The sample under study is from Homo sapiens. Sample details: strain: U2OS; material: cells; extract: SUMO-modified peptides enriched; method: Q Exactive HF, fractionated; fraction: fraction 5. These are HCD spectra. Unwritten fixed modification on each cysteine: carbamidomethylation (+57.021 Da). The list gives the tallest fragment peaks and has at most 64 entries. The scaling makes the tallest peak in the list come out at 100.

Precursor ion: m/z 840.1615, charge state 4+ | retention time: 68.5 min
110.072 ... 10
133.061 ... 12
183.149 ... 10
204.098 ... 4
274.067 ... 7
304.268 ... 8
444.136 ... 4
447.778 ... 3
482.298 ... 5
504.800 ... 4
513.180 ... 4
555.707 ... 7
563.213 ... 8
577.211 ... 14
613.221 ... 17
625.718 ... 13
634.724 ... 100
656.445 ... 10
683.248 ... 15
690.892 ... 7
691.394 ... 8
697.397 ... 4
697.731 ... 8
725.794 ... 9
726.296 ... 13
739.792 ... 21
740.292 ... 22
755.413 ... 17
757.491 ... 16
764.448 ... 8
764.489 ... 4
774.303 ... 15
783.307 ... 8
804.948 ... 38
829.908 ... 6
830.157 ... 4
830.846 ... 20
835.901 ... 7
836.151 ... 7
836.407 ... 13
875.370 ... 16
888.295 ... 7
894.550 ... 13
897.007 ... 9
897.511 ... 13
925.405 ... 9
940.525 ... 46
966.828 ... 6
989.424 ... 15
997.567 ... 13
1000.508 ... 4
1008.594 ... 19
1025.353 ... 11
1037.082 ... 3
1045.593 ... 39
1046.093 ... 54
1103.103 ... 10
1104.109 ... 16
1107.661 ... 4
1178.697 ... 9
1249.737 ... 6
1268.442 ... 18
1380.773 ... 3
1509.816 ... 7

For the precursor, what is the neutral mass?
The m/z less the proton mass (1.00728), all multiplied by 4, is 3356.617 Da.

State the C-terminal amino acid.
The residue is arginine (R).

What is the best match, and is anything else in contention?
(carb)-DDSTSHSDHQDPISLAVEMAAVNHTILALAR (0.99)

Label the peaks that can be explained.
634.724 b11 2+ | 1046.093 y20 2+ 13C | 940.525 y18 2+ | 1045.593 y20 2+ | 804.948 y15 2+ | 740.292 b13 2+ 13C | 739.792 b13 2+ | 830.846 b15-H2O 2+ | 1008.594 y9 | 1268.442 b11 | 755.413 y14 2+ | 757.491 y7 | 875.370 b16 2+ | 774.303 b14-H2O 2+ | 683.248 b12 2+ | 989.424 b18 2+ | 577.211 b10 2+ | 897.511 y17 2+ 13C | 836.407 precursor-NH3 4+ 13C2 | 894.550 y8 | 625.718 b11-H2O 2+ | 1025.353 b9 | 656.445 y6 | 110.072 imm H | 1103.103 y21 2+ | 1178.697 y11 | 897.007 y17 2+ | 783.307 b14 2+ | 697.731 y20 3+ 13C | 691.394 y13 2+ 13C | 835.901 precursor-NH3 4+ | 836.151 precursor-NH3 4+ 13C | 888.295 b8 | 690.892 y13 2+ | 1509.816 y14 | 274.067 b2 | 1249.737 y12 | 482.298 int. PISLA | 513.180 b9 2+ | 1107.661 y10 | 504.800 y9 2+ | 697.397 y20 3+ | 444.136 b4-H2O | 1380.773 y13 | 1037.082 y20-NH3 2+ | 447.778 y8 2+